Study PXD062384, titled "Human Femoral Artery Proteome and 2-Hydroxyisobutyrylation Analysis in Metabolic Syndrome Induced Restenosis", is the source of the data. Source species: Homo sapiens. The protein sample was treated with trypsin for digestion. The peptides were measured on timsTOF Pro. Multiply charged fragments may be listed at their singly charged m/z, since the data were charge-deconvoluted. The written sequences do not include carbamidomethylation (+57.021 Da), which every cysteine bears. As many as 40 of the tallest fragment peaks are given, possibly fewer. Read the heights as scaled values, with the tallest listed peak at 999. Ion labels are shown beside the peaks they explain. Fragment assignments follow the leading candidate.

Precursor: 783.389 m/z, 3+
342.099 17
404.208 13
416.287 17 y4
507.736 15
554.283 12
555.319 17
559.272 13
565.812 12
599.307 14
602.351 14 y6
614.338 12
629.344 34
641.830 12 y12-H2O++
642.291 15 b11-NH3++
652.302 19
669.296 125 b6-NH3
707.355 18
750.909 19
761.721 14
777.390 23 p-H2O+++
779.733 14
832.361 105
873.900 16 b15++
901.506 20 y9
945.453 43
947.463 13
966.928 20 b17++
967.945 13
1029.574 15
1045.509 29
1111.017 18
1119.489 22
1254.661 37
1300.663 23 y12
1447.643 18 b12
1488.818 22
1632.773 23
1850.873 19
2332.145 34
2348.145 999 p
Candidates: {"KEELEGQSFHDFIADADVGLK": "60%"}
Precursor neutral mass: 2347.145 Da